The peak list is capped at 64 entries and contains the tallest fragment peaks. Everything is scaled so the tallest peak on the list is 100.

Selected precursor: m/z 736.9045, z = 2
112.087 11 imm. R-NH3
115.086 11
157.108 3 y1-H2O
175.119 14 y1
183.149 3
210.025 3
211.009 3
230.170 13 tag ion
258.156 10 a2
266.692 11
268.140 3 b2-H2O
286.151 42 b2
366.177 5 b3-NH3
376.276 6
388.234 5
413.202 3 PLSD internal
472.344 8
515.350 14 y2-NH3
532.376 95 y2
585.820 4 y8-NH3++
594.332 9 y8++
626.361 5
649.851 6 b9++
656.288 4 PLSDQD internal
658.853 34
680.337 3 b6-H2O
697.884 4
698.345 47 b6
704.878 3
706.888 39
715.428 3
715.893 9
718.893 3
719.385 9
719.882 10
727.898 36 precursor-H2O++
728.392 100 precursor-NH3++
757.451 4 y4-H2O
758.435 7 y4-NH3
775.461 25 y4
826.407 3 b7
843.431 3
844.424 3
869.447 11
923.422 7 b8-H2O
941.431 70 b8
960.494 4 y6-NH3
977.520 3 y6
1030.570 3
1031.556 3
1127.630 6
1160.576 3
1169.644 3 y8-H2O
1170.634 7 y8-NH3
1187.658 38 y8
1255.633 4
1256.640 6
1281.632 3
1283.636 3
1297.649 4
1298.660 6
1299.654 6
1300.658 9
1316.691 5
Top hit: (ac)-SRPLSDQDK(tmt)R
Certainty: secure, 99%
Other contenders: -
Modifications: acetylation on the N-terminus and a TMT 6/10/11-plex tag on K9; Backbone bonds with an ion: 6 of 9; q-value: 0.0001; Species: Mus musculus; Order not fixed by the main ion series: S1-R2, P3-L4, S5-D6

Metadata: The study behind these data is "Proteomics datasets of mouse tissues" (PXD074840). This sample is of Mus musculus origin. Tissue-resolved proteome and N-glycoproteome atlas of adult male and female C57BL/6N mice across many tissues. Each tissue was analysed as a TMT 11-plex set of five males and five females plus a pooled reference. Conditions of this sample: strain: C57BL/6N; sex: male and female mixed in TMT set. Protein cleavage by trypsin. Acquired on Orbitrap Exploris 240 with HCD.